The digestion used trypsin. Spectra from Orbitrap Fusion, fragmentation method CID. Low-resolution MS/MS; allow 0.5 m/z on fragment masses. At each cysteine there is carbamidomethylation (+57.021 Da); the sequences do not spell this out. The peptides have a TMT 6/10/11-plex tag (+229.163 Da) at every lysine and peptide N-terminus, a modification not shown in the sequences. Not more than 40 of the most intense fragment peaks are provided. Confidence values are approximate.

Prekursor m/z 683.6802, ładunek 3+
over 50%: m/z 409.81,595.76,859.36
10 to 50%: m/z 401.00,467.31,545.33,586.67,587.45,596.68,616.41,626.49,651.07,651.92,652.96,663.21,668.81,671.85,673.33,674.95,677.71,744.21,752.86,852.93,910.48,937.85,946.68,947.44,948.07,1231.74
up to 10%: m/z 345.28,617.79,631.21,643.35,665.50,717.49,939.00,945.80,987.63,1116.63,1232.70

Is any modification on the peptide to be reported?
No, nothing to report.

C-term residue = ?
Arginine [R].

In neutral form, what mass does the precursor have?
2048.019 Da. Working: subtract the proton mass 1.00728 from the m/z, then multiply by 3.

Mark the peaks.
- y5++, 409.81
- y6++ +D, 467.31
- y8++ +QE, 595.76
- y11++ +GAD, 717.49
- y12++ +A, 752.86
- y14++ +AE, 852.93
- b1 +D, 345.28
- b3 +AE, 545.33
- b5 +AG, 673.33
- b7 +AD, 859.36
- b8 +Q, 987.63
- b9 +E, 1116.63
- b10 +D, 1231.74
- b14++, 937.85
- precursor-H2O+++, 677.71
- b10 M+1, 1232.70

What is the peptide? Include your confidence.
DAEAGADQEDQGTKR (near certain, 99%)